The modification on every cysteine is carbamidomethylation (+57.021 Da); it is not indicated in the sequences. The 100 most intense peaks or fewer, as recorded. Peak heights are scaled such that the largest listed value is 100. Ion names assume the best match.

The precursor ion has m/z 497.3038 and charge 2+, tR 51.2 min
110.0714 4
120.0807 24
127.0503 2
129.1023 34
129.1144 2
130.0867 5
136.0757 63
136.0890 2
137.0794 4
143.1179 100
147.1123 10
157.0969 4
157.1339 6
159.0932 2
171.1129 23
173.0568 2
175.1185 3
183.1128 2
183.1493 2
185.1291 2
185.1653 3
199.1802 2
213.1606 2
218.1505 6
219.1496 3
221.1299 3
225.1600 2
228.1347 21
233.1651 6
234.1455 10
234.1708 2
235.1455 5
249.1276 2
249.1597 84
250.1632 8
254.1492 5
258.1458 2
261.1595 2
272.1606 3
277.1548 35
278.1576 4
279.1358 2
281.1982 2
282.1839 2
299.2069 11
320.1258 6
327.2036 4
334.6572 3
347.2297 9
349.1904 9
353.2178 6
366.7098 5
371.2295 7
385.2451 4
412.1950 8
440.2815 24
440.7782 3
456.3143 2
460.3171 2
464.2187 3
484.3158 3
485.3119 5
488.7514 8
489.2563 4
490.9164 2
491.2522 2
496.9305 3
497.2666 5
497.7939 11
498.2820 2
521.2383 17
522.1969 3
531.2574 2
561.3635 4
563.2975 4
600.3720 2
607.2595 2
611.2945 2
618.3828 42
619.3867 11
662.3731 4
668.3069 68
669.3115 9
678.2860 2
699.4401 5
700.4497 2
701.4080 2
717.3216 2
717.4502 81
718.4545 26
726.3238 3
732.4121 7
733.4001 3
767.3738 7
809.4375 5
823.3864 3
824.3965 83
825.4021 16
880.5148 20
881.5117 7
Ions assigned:
129.1023,y(1)-18
130.0867,y(1)-17
136.0757,immonium Y
137.0794,immonium Y isotope
147.1123,y(1)
234.1455,y(2)
249.1597,a(2)
250.1632,a(2) isotope
254.1492,GTL-18 internal
258.1458,VGT internal
272.1606,GTL internal
277.1548,b(2)
278.1576,b(2) isotope
347.2297,y(3)
371.2295,VGTL internal
385.2451,GTLI internal
460.3171,y(4)
561.3635,y(5)
600.3720,y(6)-18
618.3828,y(6)
619.3867,y(6) isotope
699.4401,y(7)-18
700.4497,y(7)-18 isotope
717.4502,y(7)
718.4545,y(7) isotope
880.5148,y(8)
881.5117,y(8) isotope
Likeliest peptide: LYVGTLISK
Match probability: 99%
Modifications: none; Elemental formula: C47H80N10O13; Theoretical neutral mass: 992.5906 Da; Error: +2.4 ppm; Share of listed intensity explained: 44%; Bond coverage: 8 of 8; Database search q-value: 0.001; Protein match: Essential MCU regulator, mitochondrial (Smdt1, Q9DB10); Location: 78-86; Organism: Mus musculus; Observed mass: 992.593 Da; Specificity: one end was not made by the enzyme; Order taken from the database: none

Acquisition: The sample material stems from Mus musculus. Recorded for this sample: material: primary myoblasts; genotype: floxed control (Tnf flox); time: 2 days differentiation; extract: cytoplasmic protein fraction. Peptides were produced with trypsin as the protease. Instrument: Orbitrap Exploris 480; fragmentation: HCD.